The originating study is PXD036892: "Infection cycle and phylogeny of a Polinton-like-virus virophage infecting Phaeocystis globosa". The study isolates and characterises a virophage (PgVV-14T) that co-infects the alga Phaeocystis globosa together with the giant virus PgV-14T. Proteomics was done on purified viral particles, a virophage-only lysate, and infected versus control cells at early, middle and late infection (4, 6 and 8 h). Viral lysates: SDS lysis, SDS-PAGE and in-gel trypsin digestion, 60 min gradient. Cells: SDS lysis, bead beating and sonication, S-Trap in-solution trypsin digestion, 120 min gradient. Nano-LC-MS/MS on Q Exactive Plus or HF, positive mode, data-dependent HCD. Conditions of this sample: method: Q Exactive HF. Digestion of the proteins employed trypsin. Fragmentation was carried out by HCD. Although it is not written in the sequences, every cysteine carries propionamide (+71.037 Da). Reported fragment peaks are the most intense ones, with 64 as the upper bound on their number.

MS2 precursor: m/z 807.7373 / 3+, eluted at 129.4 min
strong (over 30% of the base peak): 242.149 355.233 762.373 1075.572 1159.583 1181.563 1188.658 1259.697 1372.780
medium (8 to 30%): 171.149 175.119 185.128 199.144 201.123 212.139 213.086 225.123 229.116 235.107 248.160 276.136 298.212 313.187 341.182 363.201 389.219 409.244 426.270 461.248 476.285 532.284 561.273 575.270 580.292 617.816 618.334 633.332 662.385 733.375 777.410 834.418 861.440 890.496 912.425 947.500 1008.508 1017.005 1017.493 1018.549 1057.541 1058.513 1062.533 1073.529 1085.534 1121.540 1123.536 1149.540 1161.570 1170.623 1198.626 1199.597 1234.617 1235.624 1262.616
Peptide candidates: unidentified
Precursor neutral mass: 2420.190 Da